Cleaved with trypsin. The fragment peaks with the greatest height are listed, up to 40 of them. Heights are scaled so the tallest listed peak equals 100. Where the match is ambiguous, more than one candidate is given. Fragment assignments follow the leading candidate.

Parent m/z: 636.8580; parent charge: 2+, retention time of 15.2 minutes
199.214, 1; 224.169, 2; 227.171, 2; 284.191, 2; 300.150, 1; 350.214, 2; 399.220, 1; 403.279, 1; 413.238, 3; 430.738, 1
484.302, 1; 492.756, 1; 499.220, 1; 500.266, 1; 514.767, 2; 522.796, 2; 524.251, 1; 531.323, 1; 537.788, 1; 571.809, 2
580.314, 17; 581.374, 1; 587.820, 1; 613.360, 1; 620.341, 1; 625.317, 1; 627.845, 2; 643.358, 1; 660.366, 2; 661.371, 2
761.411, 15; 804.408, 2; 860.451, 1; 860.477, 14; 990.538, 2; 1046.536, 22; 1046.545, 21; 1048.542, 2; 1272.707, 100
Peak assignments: 531.323: y4 | 660.366: y5 +E | 761.411: y6 +T | 860.477: y7 +V | 430.738: y7++ | 1046.545: y9 +GE | 580.314: y10++ +I | 227.171: b2 +II | 284.191: b3 +G | 413.238: b4 +E | 613.360: b6 +VT | 500.266: b9++ +EEK | 514.767: y9-H2O++ | 571.809: y10-NH3++ | 627.845: prec-H2O++ | 1272.707: prec | 399.220: IGEV internal
Candidates: {"IIGEVTEEKVR": "99%"}
Modifications: none | Theoretical neutral mass: 1271.7085 Da | Explained intensity: 78% | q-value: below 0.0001 | Measured neutral mass: 1271.701 Da | Residues whose order the peaks leave open: E8-K9, V10-R11